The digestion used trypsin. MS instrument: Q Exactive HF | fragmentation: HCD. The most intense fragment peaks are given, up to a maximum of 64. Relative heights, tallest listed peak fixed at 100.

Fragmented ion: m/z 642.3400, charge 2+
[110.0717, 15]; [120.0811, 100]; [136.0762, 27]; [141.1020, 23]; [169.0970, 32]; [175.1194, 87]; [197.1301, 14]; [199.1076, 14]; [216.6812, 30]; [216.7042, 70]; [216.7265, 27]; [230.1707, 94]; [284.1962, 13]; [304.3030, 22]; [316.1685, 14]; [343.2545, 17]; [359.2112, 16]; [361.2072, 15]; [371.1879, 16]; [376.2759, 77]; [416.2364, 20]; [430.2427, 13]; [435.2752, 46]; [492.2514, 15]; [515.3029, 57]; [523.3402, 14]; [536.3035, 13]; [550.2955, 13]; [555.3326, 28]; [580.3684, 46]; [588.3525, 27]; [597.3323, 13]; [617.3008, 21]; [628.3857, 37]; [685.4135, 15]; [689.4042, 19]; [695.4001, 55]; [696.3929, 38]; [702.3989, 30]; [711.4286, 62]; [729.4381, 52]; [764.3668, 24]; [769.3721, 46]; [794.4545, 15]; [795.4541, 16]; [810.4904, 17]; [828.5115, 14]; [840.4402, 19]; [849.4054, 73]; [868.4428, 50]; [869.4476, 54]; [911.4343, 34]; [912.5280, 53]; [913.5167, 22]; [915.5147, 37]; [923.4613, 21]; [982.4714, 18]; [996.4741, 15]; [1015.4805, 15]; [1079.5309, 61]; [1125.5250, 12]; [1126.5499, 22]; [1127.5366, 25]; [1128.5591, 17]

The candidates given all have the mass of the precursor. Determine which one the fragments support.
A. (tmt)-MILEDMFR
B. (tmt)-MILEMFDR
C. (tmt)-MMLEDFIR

C: (tmt)-MMLEDFIR.

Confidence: firm, 98%
Assigned peaks: 120.0811: imm(F); 175.1194: y1; 230.1707: whole tag; 361.2072: b1; 435.2752: y3; 492.2514: b2; 550.2955: y4; 849.4054: b5; 923.4613: y7; 996.4741: b6